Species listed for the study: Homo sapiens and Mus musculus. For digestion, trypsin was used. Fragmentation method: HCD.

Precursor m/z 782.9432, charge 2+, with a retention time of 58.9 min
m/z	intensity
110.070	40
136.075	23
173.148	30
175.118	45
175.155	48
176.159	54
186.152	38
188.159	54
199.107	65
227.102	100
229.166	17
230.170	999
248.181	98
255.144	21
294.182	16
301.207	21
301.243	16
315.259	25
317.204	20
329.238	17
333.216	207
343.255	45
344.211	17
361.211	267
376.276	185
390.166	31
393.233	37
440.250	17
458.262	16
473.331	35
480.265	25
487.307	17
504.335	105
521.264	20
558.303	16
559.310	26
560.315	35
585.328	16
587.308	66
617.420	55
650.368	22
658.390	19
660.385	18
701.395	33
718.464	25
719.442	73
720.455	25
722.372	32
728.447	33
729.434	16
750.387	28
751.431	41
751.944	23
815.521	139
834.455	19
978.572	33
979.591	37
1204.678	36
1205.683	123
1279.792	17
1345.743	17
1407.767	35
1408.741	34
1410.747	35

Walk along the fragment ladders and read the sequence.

The neutral mass calculated from the precursor m/z 782.9432 and charge 2+ is 1563.872 Da.

In the y series, reading runs from the C-terminus and begins at water plus a proton (19.018):
y1 376.276: +357.258 = K(+229.16)
y2 504.335: +128.059 = Q
y3 617.420: +113.085 = L/I
y4 718.464: +101.044 = T
y5 815.521: +97.057 = P
y6 978.572: +163.051 = Y
y8 1204.678: +226.106 = a mass that would fit E + P
End of the y ladder to MH+: 360.20 = M with the terminal +229.16

The b-ion series, read from the N-terminus, with a start of 1.007 (one proton):
b1 361.211: +360.204 = M with the terminal +229.16
b2 458.262: +97.051 = P
b3 587.308: +129.046 = E

The match is the peptide (tmt)-MPEYPTLQK(tmt). Its calculated mass is 1563.874 Da. Note that the steps do not separate L from I.

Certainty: very strong, 99%
Ion assignments:
136.075 → Y immonium
230.170 → whole tag
333.216 → a1
361.211 → b1
376.276 → y1
390.166 → int(PEY)
440.250 → b2-18
458.262 → b2
487.307 → y2-17
504.335 → y2
559.310 → a3
587.308 → b3
617.420 → y3
718.464 → y4
815.521 → y5
978.572 → y6
1204.678 → y8